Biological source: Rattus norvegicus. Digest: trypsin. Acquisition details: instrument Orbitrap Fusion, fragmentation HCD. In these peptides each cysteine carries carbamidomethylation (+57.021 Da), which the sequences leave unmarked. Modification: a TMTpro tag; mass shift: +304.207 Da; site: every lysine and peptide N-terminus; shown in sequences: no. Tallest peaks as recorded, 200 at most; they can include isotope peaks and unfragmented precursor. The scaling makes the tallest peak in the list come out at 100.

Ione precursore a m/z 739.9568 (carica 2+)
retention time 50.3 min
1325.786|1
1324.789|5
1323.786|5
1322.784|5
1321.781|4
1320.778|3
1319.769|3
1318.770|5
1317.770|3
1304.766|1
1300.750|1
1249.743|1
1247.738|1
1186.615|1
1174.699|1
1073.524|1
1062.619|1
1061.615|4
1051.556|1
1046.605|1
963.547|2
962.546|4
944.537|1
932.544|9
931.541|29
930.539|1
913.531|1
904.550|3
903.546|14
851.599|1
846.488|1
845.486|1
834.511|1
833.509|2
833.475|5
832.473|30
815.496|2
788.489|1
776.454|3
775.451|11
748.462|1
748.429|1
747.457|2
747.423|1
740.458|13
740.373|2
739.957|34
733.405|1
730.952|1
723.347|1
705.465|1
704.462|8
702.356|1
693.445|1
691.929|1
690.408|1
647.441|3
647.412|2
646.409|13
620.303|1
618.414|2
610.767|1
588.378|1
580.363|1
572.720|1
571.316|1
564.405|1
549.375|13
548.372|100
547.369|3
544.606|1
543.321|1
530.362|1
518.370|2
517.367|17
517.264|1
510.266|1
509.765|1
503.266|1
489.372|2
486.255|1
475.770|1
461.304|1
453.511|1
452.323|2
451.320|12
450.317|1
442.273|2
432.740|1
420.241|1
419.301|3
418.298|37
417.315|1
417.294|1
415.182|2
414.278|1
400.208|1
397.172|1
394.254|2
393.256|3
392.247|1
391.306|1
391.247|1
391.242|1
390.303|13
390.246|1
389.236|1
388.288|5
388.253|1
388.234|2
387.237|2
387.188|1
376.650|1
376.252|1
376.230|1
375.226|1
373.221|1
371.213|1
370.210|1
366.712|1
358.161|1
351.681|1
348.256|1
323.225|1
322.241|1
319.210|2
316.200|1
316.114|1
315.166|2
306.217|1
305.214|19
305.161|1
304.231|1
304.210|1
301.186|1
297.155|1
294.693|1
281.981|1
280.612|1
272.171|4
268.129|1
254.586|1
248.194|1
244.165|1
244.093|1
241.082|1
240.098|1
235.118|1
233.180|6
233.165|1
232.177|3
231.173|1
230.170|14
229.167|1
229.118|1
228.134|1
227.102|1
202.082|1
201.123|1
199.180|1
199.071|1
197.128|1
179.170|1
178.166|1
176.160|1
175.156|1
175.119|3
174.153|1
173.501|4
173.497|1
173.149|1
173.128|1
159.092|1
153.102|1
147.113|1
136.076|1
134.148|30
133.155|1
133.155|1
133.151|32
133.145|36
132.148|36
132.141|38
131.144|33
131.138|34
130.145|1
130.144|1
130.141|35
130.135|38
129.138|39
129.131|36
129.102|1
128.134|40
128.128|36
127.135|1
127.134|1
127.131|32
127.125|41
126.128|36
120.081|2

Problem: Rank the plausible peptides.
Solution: LVEEGVPK
Conf.: confident

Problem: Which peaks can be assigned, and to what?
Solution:
126.128: tag reporter
127.125: tag reporter
127.131: tag reporter
127.134: tag reporter
127.135: tag reporter
128.128: tag reporter
128.134: tag reporter
129.131: tag reporter
129.138: tag reporter
130.135: tag reporter
130.141: tag reporter
130.144: tag reporter
130.145: tag reporter
131.138: tag reporter
131.144: tag reporter
132.141: tag reporter
132.148: tag reporter
133.145: tag reporter
133.151: tag reporter
133.155: tag reporter
133.155: tag reporter
134.148: tag reporter
197.128: internal VP
201.123: internal VE-CO
229.118: internal VE
305.214: cleaved tag
306.217: cleaved tag isotope
316.114: internal EEG
358.161: internal VEE
390.303: a(1)
391.306: a(1) isotope
415.182: internal VEEG
418.298: b(1)
419.301: b(1) isotope
451.320: y(1)
452.323: y(1) isotope
489.372: a(2)
517.367: b(2)
518.370: b(2) isotope
530.362: y(2)-H2O
548.372: y(2)
549.375: y(2) isotope
618.414: a(3)
646.409: b(3)
647.412: b(3) isotope
647.441: y(3)
704.462: y(4)
705.465: y(4) isotope
730.952: p-H2O++
739.957: p++
740.458: p++ isotope
747.457: a(4)
748.462: a(4) isotope
775.451: b(4)
776.454: b(4) isotope
815.496: y(5)-H2O
832.473: b(5)
833.475: b(5) isotope
833.509: y(5)
834.511: y(5) isotope
903.546: a(6)
904.550: a(6) isotope
913.531: b(6)-H2O
931.541: b(6)
932.544: b(6) isotope
944.537: y(6)-H2O
962.546: y(6)
963.547: y(6) isotope
1061.615: y(7)
1062.619: y(7) isotope

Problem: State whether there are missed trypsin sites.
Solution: Zero missed sites.

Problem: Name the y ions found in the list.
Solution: y1, y2, y3, y4, y5, y6 and y7.

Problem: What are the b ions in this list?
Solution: b1, b2, b3, b4, b5 and b6.

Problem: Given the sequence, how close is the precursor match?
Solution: Taking 739.9573 as the calculated m/z, the error equals -0.7 ppm.